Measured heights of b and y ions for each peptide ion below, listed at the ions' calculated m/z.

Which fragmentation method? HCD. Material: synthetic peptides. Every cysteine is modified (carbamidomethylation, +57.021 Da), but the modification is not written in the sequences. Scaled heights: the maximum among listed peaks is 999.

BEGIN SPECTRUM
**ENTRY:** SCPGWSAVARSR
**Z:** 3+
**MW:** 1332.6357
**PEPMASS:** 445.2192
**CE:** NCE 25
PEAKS
[543.7938, 999] "y10^2", [248.0699, 103] "b2", [495.2674, 40] "y9^2", [466.7567, 14] "y8^2", [373.7170, 8] "y7^2", [175.1190, 3] "y1", [623.8091, 2] "y11^2", [746.4268, 2] "y7", [588.3576, 1] "y5", [489.2892, 1] "y4"
[659.3947, 1] "y6", [262.1510, 1] "y2", [402.1442, 1] "b4", [330.2010, 1] "y6^2", [989.5275, 1] "y9", [588.2235, 1] "b5"
END SPECTRUM

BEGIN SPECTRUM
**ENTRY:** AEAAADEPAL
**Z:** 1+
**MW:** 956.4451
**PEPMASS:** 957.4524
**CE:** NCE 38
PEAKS
[272.1241, 999] "b3", [201.0870, 868] "b2", [300.1918, 476] "y3", [343.1612, 245] "b4", [203.1390, 212] "y2", [132.1019, 42] "y1", [414.1983, 41] "b5", [529.2253, 37] "b6"
END SPECTRUM

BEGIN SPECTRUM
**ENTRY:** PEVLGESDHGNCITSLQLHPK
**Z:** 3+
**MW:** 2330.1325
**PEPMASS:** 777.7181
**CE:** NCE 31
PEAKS
[227.1026, 999] "b2", [326.1711, 666] "b3", [244.1656, 500] "y2", [946.9496, 417] "y17^2", [1003.4916, 396] "y18^2", [1053.0259, 362] "y19^2", [923.5309, 172] "y8", [147.1128, 166] "y1", [381.2245, 163] "y3", [648.2697, 144] "b12^2"
[1117.5471, 128] "y20^2", [1044.4944, 123] "b19^2", [822.4832, 107] "y7", [853.9176, 107] "y15^2", [439.2551, 106] "b4", [827.3781, 75] "b8", [755.3356, 66] "b14^2", [625.3192, 62] "b6", [712.3512, 59] "b7"
END SPECTRUM

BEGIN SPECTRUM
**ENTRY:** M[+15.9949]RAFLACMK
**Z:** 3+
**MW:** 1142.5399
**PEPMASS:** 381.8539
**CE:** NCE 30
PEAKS
[522.2493, 999] "b4", [509.2210, 981] "y4", [147.1128, 590] "y1", [438.1839, 462] "y3", [278.1533, 356] "y2", [375.1809, 320] "b3", [622.3051, 138] "y5", [635.3334, 117] "b5", [304.1438, 101] "b2", [261.6283, 20] "b4^2"
END SPECTRUM

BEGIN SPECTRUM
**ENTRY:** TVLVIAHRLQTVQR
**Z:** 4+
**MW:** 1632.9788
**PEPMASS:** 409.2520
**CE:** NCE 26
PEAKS
[611.3624, 999] "y10^2", [554.8203, 574] "y9^2", [660.8966, 279] "y11^2", [478.6282, 209] "y12^3", [519.3018, 186] "y8^2", [407.9107, 165] "y10^3", [201.1234, 143] "b2", [440.9335, 99] "y11^3", [370.2160, 40] "y9^3", [450.7723, 39] "y7^2"
[511.6510, 39] "y13^3", [175.1190, 34] "y1", [346.5370, 29] "y8^3", [717.4386, 22] "y12^2", [303.1775, 18] "y2", [631.3522, 9] "y5", [503.2936, 9] "y4", [314.2074, 9] "b3", [744.4363, 7] "y6"
END SPECTRUM

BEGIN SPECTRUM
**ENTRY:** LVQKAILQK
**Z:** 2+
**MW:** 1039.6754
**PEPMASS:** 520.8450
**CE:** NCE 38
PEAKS
[572.3766, 999] "y5", [388.2554, 971] "y3", [700.4716, 879] "y6", [147.1128, 706] "y1", [213.1598, 574] "b2", [540.3504, 553] "b5", [828.5302, 523] "y7", [275.1714, 477] "y2", [501.3395, 443] "y4", [653.4344, 402] "b6"
[341.2183, 381] "b3", [464.3029, 248] "y8^2", [927.5986, 129] "y8", [469.3133, 106] "b4", [766.5186, 104] "b7", [414.7687, 91] "y7^2", [350.7394, 66] "y6^2", [327.2209, 19] "b6^2", [894.5771, 13] "b8"
END SPECTRUM

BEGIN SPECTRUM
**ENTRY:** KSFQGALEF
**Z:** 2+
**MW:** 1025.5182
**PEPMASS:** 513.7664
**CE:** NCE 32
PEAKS
[166.0863, 999] "y1", [732.4039, 494] "b7", [861.4465, 426] "b8", [619.3198, 413] "b6", [548.2827, 105] "b5", [295.1288, 68] "y2", [491.2613, 41] "b4", [274.6450, 24] "b5^2", [408.2129, 24] "y3", [310.1635, 24] "b6^2"
END SPECTRUM

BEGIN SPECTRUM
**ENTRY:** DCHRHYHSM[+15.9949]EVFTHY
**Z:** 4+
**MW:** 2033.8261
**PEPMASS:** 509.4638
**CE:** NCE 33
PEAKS
[319.1401, 999] "y2", [567.2562, 947] "y4", [685.2617, 810] "b10^2", [503.7067, 527] "b7^2", [182.0812, 522] "y1", [457.1769, 508] "b10^3", [547.2227, 383] "b8^2", [420.1878, 377] "y3", [620.7404, 346] "b9^2", [490.1997, 264] "b11^3"
[414.1627, 259] "b9^3", [734.7959, 217] "b11^2", [666.3246, 210] "y5", [365.1509, 209] "b8^3", [795.3672, 125] "y6", [808.3301, 120] "b12^2", [284.1317, 118] "y4^2", [869.3471, 106] "b6", [587.2634, 97] "y13^3", [336.1402, 93] "b7^3"
[706.2838, 57] "b5", [539.2225, 56] "b12^3", [1006.4061, 56] "b7", [276.0649, 51] "b2", [569.2249, 51] "b4", [353.6455, 48] "b5^2", [333.6659, 47] "y5^2", [285.1161, 46] "b4^2", [572.9050, 46] "b13^3", [413.1238, 40] "b3"
[435.1772, 37] "b6^2", [541.5771, 28] "y12^3", [583.7504, 27] "y9^2", [515.2209, 23] "y8^2", [471.7049, 22] "y7^2"
END SPECTRUM

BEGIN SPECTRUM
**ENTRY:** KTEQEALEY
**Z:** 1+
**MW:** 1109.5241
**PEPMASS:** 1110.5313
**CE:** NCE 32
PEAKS
[800.4149, 999] "b7", [687.3308, 934] "b6", [929.4575, 626] "b8", [616.2937, 509] "b5", [487.2511, 304] "b4", [359.1925, 135] "b3"
END SPECTRUM

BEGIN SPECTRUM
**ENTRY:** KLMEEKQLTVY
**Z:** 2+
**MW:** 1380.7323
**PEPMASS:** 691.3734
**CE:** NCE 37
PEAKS
[182.0812, 999] "y1", [631.3120, 963] "b5", [281.1496, 658] "y2", [887.4655, 619] "b7", [242.1863, 518] "b2", [373.2268, 493] "b3", [1000.5496, 380] "b8", [502.2694, 347] "b4", [1101.5973, 331] "b9", [444.2364, 317] "b7^2"
[500.7784, 147] "b8^2", [551.3022, 145] "b9^2", [751.4349, 116] "y6"
END SPECTRUM

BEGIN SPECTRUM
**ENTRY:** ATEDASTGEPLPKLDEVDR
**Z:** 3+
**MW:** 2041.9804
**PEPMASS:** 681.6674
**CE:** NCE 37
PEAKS
[971.5156, 999] "y8", [1181.6525, 639] "y10", [486.2614, 484] "y8^2", [175.1190, 421] "y1", [518.2569, 350] "y4", [173.0921, 325] "b2", [746.3679, 320] "y6", [591.3299, 242] "y10^2", [633.2839, 197] "y5", [874.4629, 112] "y7"
[1084.5997, 112] "y9", [778.4017, 103] "y14^2", [389.2143, 97] "y3", [684.3619, 89] "y12^2", [734.8857, 86] "y13^2", [871.4338, 86] "y16^2", [1367.7166, 82] "y12", [813.9203, 76] "y15^2", [437.7351, 75] "y7^2", [417.1616, 74] "b4"
[542.8035, 55] "y9^2", [1310.6951, 40] "y11", [290.1459, 37] "y2", [195.1108, 27] "y3^2"
END SPECTRUM

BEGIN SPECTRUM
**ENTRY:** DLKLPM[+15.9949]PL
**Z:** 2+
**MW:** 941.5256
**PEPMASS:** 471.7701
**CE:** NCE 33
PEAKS
[229.1547, 999] "y2", [470.2973, 371] "b4", [714.3855, 190] "b6", [567.3501, 88] "b5", [357.2133, 65] "b3", [473.2428, 56] "y4", [284.1787, 54] "b5^2", [357.6964, 50] "b6^2", [229.1183, 34] "b2", [376.1901, 12] "y3"
[586.3269, 12] "y5", [132.1019, 12] "y1"
END SPECTRUM

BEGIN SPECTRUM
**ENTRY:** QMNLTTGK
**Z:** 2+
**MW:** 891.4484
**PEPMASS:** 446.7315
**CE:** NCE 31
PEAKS
[406.2296, 999] "y4", [633.3566, 672] "y6", [305.1819, 642] "y3", [204.1343, 574] "y2", [519.3137, 327] "y5", [147.1128, 266] "y1", [764.3971, 178] "y7", [746.3502, 64] "b7", [260.1064, 63] "b2", [374.1493, 17] "b3"
[689.3287, 13] "b6", [588.2810, 11] "b5"
END SPECTRUM

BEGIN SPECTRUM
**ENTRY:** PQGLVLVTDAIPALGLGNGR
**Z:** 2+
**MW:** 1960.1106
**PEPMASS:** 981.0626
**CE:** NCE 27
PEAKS
[854.4843, 999] "y9", [1254.6801, 656] "y13", [1466.8325, 413] "y15", [1353.7485, 386] "y14", [495.2926, 386] "b5", [608.3766, 384] "b6", [707.4450, 352] "b7", [396.2242, 344] "b4", [1107.6409, 302] "b11", [1038.6055, 253] "y11"
[1153.6324, 178] "y12", [226.1186, 175] "b2", [967.5684, 154] "y10", [1565.9010, 145] "y16", [923.5197, 133] "b9", [573.3104, 124] "y6", [283.1401, 112] "b3", [994.5568, 111] "b10", [808.4927, 80] "b8", [403.2048, 72] "y4"
[1736.0065, 67] "y18", [686.3944, 28] "y7", [175.1190, 15] "y1"
END SPECTRUM